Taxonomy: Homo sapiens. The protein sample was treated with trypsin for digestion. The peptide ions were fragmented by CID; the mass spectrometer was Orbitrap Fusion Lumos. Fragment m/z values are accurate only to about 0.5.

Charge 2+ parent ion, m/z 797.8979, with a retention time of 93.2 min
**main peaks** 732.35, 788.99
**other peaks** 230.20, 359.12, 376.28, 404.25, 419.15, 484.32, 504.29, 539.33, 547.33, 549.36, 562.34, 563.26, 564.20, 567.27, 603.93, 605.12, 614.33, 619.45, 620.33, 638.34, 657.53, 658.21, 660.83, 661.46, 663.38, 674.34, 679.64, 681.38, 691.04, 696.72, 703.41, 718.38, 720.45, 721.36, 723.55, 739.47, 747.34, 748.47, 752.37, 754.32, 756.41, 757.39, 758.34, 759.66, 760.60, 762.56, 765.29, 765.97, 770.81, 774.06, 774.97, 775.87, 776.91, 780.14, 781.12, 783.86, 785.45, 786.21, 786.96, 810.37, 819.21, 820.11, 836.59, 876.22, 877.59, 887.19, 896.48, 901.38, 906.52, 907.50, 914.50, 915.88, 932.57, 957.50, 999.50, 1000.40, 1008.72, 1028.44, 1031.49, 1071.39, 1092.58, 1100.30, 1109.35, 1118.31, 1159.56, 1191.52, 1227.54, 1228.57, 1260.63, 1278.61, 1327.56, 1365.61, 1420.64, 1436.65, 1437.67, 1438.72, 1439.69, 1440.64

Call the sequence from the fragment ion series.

Given a precursor m/z of 797.8979 and a charge of 2+, the neutral mass equals 1593.781 Da.

y series, C-terminal end first, starting from the mass of water plus a proton (19.018):
y ion 564.20: +545.18 = an unresolved gap
y ion 663.38: +99.18 = V
y ion 810.37: +146.99 = F
y ion 957.50: +147.13 = F
y ion 1028.44: +70.94 = A
y ion 1191.52: +163.08 = Y
y ion 1278.61: +87.09 = S
MH+ minus the last y ion: 316.18 = S with the terminal +229.16

Here is the b series, read from the N-terminus and starting from a proton (1.007):
b2 404.25: +403.24 = a mass that would fit S + S, after taking off the terminal +229.16
b3 567.27: +163.02 = Y
b4 638.34: +71.07 = A
b5 785.45: +147.11 = F
b6 932.57: +147.12 = F
b7 1031.49: +98.92 = V
b8 1159.56: +128.07 = Q
b10 1420.64: +261.08 = a gap that could be C(+57.02) + T, or F + N, or M(+15.99) + N
Final b -> MH+ less water: 156.14 = R

The steps fix (tmt)-SSYAFFVQ{261.08}R, where a mass stands for residues that they leave open.

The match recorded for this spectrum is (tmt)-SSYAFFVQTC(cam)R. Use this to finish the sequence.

- TC(cam): calculated 261.078, observed 261.08
Total: 1593.781 Da calculated, 1593.781 Da from the precursor.

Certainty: 0.99
Peak assignments:
564.20 y4
663.38 y5
810.37 y6
957.50 y7
1028.44 y8
1191.52 y9
1278.61 y10
404.25 b2
567.27 b3
638.34 b4
785.45 b5
932.57 b6
1031.49 b7
1159.56 b8
1420.64 b10
419.15 y3-NH3
547.33 y4-NH3
549.36 b3-H2O
914.50 b6-H2O
376.28 a2
539.33 a3
757.39 a5
788.99 parent-H2O²⁺